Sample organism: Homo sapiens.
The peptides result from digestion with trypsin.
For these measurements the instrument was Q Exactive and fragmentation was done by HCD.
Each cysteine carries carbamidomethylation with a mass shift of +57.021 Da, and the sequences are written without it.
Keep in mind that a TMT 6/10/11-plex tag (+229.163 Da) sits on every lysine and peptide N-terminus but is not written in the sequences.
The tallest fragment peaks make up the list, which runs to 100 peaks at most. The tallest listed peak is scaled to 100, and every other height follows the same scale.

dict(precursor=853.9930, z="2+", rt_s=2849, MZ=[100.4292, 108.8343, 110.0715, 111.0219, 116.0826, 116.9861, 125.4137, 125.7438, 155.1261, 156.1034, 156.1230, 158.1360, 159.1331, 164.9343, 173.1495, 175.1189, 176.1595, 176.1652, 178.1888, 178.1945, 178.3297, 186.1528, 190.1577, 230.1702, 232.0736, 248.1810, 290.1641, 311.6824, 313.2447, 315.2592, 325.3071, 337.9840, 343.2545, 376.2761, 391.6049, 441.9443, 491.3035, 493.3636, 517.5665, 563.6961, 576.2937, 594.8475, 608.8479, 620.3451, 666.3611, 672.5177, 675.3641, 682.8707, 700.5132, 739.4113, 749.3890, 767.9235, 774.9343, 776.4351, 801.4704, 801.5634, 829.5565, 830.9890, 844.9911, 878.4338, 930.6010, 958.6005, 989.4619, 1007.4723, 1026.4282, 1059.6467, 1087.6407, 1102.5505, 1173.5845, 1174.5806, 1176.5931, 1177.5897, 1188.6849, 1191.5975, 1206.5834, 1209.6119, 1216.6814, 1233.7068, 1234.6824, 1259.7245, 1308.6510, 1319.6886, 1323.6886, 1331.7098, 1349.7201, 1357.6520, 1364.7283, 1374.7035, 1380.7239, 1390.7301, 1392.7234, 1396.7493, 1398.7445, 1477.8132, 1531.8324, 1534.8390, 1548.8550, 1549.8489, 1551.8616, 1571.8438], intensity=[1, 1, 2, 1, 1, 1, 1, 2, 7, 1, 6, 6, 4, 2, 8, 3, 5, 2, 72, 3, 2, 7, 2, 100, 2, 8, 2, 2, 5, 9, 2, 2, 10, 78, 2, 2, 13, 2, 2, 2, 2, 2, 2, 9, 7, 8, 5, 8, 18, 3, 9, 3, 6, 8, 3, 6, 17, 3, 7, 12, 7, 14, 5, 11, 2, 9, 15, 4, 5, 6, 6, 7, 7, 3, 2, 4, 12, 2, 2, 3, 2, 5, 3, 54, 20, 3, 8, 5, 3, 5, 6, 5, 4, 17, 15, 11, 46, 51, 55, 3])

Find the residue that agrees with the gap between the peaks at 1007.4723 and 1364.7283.
The residue mass of lysine (K) with a TMT 6/10/11-plex tag is 357.2579, which matches the gap of 357.2560.

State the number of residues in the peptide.
A total of 8 residues.

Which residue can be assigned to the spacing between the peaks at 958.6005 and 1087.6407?
Difference 129.0402, in line with glutamate (E) (residue mass 129.0426).

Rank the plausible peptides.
{"LKEEEEDK": "99%"}

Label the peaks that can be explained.
intact tag (230.1702); a1+ (315.2592); b1+ (343.2545); y1+ (376.2761); y2+ (491.3035); b6++ (608.8479); y3+ (620.3451); b7++ (666.3611); a2+ (672.5177); y7++ (682.8707); b2+ (700.5132); y4+ (749.3890); a3+ (801.5634); b3+ (829.5565); precursor-H2O++ (844.9911); y5+ (878.4338); a4+ (930.6010); b4+ (958.6005); y6-H2O+ (989.4619); y6+ (1007.4723); a5+ (1059.6467); b5+ (1087.6407); a6+ (1188.6849); b6+ (1216.6814); b7+ (1331.7098); y7+ (1364.7283)

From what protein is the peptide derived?
Calreticulin (CALR, P27797), residues 367 to 374.

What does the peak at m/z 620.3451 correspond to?
The identity of the m/z 620.3451 peak is y3+: the last 3 residues (EDK), charge 1+.